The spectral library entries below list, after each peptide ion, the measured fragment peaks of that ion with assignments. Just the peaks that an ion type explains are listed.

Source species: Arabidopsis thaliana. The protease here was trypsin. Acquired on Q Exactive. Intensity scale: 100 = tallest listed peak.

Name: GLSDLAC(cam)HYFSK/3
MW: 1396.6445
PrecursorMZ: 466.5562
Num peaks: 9
456.706 32 y7^2+
513.249 44 y8^2+
544.279 35 y4
570.765 23 y9^2+
614.275 69 y10^2+
681.339 37 y5
841.368 71 y6
912.403 100 y7
1025.485 28 y8
Probability: 99%

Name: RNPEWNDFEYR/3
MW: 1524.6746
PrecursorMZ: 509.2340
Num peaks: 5
338.176 66 y2
467.226 43 y3
497.253 100 b4
614.294 79 y4
729.326 43 y5
Probability: 99%

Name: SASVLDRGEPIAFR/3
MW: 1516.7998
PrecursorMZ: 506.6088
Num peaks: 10
473.269 12 y8^2+
530.777 9 y9^2+
587.323 47 y10^2+
603.365 14 y5
636.856 23 y11^2+
680.373 100 y12^2+
715.895 7 y13^2+
729.387 2 b7
789.425 2 y7
1156.618 5 y10-NH3
Probability: 99%